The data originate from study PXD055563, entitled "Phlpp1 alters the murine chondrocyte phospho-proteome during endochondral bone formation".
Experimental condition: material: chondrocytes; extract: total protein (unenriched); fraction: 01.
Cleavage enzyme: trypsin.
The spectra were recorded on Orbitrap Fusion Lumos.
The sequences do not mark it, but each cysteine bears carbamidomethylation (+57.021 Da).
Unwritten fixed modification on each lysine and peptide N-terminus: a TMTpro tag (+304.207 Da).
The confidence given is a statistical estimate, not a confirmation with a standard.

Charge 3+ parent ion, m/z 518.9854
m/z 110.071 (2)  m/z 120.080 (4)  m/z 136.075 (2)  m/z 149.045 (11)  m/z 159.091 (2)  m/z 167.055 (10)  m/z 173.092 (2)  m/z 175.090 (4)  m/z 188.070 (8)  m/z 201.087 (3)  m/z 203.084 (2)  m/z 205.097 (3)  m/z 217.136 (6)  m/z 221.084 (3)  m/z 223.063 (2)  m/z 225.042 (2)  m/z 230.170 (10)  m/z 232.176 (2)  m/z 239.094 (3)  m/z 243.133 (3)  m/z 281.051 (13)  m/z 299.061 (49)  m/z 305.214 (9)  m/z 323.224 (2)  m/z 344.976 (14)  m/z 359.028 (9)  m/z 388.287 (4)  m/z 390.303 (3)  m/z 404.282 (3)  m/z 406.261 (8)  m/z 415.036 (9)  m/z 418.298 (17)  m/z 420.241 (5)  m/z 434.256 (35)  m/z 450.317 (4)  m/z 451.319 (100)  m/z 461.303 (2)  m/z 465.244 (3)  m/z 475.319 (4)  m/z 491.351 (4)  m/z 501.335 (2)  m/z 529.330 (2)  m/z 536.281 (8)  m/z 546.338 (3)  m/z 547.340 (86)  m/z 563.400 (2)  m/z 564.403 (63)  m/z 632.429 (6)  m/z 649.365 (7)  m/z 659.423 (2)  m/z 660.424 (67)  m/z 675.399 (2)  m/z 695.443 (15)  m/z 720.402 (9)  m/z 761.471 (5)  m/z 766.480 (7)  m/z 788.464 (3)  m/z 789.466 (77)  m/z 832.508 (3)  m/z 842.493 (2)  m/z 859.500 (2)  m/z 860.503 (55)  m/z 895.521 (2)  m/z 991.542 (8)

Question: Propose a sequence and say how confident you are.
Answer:
1. ELIEAMLK, 99%

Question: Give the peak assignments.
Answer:
173.092 int(EA-CO)
175.090 int(AM-CO)
201.087 int(EA)
203.084 int(AM)
243.133 int(IE)
305.214 intact tag
406.261 a1
434.256 b1
451.319 y1
529.330 b2-H2O
547.340 b2
564.403 y2
632.429 a3
660.424 b3
695.443 y3
761.471 a4
766.480 y4
789.466 b4
832.508 a5
842.493 b5-H2O
860.503 b5
895.521 y5
991.542 b6

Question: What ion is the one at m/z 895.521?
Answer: m/z: 895.521 | Ion: y5 | Description: the last 5 residues (EAMLK), charge 1+

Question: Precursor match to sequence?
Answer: Compared with the calculated m/z (518.9855), the error amounts to -0.3 ppm.

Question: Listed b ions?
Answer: b1, b2, b3, b4, b5 and b6.